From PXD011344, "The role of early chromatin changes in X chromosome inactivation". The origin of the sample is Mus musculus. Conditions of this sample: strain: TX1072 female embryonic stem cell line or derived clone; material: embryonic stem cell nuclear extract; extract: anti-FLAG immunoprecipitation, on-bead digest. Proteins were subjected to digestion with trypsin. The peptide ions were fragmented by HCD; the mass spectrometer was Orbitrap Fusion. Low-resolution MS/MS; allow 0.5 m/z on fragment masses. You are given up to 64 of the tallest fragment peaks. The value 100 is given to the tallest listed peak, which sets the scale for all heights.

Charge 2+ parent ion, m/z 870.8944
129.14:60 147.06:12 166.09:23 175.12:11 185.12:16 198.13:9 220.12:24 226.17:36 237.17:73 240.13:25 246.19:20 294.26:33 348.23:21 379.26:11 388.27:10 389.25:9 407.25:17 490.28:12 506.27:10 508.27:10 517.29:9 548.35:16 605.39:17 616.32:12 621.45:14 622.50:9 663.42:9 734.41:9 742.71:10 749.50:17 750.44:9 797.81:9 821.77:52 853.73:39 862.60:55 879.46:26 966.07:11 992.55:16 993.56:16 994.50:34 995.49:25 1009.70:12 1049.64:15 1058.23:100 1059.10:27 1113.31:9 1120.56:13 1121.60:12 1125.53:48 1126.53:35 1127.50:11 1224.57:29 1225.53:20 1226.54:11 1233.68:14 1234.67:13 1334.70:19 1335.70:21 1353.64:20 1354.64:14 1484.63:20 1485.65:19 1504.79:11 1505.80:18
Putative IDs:
1) KQMEVMEMEVMEAR - 99%
Modifications: none
Chemical formula: C70H121N19O24S4
Monoisotopic mass: 1739.7715 Da
Error: +1.6 ppm
Cleavages seen: 10 of 13
Organism: Mus musculus
Order taken from the database: K1-Q2, E7-M8, M11-E12
Fragment matches: {"175.12": "y1", "240.13": "b2-NH3", "246.19": "y2", "388.27": "b3", "506.27": "y4", "517.29": "b4", "605.39": "y5", "616.32": "b5", "734.41": "y6", "994.50": "y8", "995.49": "y8 iso1", "1125.53": "y9", "1126.53": "y9 iso1", "1224.57": "y10", "1225.53": "y10 iso1", "1353.64": "y11", "1354.64": "y11 iso1", "1484.63": "y12", "1485.65": "y12 iso1"}